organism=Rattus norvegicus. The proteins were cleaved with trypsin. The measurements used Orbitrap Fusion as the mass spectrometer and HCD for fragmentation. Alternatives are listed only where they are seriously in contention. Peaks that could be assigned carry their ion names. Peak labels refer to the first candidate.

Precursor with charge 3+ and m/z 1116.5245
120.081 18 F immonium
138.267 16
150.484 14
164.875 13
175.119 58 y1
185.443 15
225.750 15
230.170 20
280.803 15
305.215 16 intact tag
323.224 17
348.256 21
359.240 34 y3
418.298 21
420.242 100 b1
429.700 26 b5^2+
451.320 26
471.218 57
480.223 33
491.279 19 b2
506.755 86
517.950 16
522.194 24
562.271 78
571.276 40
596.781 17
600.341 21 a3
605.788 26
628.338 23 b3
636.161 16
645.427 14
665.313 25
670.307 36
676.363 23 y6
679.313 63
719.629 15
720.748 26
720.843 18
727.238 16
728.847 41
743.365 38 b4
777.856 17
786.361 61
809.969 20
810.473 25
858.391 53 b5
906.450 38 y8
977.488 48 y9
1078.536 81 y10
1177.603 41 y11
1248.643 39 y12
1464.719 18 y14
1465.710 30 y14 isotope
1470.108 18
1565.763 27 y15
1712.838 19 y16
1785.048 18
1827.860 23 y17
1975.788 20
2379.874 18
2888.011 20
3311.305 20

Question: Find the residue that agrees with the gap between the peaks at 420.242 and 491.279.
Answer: The interval measures 71.037 and matches alanine (A), residue mass 71.037.

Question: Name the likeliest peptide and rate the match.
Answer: [+304.2071]-DAHDDM[+15.9949]VTSEVDFTSEAVTATETSEALR, very high

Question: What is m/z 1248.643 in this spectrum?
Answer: m/z 1248.643 is y12: the last 12 residues (AVTATETSEALR), charge 1+.